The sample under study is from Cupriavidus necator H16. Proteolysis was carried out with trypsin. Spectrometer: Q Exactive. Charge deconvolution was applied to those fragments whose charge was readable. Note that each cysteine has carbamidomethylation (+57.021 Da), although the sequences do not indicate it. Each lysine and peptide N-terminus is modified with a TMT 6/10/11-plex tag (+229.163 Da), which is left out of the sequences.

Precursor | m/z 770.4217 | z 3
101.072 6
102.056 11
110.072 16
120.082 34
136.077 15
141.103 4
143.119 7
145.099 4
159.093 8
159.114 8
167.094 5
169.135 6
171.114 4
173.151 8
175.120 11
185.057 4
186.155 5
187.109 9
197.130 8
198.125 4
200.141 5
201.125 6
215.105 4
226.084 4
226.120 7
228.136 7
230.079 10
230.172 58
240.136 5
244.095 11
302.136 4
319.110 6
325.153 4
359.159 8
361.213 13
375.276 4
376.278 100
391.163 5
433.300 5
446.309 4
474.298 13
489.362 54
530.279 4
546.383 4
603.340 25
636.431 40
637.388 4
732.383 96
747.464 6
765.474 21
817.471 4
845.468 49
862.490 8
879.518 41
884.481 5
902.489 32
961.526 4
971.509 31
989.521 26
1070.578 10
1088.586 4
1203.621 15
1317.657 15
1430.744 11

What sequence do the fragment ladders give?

Precursor neutral mass is 2308.243 Da (m/z 770.4217, charge state 3+).

y ladder as read from the C-terminus, with water plus a proton (19.018) as the base:
y1 376.278: +357.260 = K(+229.16)
y2 489.362: +113.084 = L/I
y3 636.431: +147.069 = F
y4 765.474: +129.043 = E
y5 879.518: +114.044 = N
Difference between MH+ and the last y ion: 1429.73 = an unread stretch

Here is the b series, read from the N-terminus and starting from a proton (1.007):
b1 361.213: +360.206 = M with the terminal +229.16
b2 474.298: +113.085 = L/I
b3 603.340: +129.042 = E
b4 732.383: +129.043 = E
b5 845.468: +113.085 = L/I
b6 902.489: +57.021 = G
b7 989.521: +87.032 = S
b8 1088.586: +99.065 = V
b9 1203.621: +115.035 = D
b10 1317.657: +114.036 = N
b11 1430.744: +113.087 = L/I

MLEEIGSVDNINEFIK matches; calculated mass 2308.239 Da. The mass differences alone cannot distinguish L from I.

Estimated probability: 99%
Labelled peaks: 376.28 -> y1; 489.36 -> y2; 636.43 -> y3; 765.47 -> y4; 879.52 -> y5; 361.21 -> b1; 474.30 -> b2; 603.34 -> b3; 732.38 -> b4; 845.47 -> b5; 902.49 -> b6; 989.52 -> b7; 1088.59 -> b8; 1203.62 -> b9; 1317.66 -> b10; 1430.74 -> b11; 747.46 -> y4-H2O; 862.49 -> y5-NH3; 884.48 -> b6-H2O; 971.51 -> b7-H2O; 1070.58 -> b8-H2O; 817.47 -> a5; 961.53 -> a7; 143.12 -> int IG-CO; 159.11 -> int SV-CO; 171.11 -> int IG; 187.11 -> int SV; 200.14 -> int NI-CO; 215.11 -> int VD; 226.08 -> int NE-H2O; 228.14 -> int NI; 230.08 -> int DN; 244.10 -> int NE; 302.14 -> int SVD; 359.16 -> int GSVD; 391.16 -> int NEF; 102.06 -> Imm-E; 120.08 -> Imm-F; 230.17 -> whole tag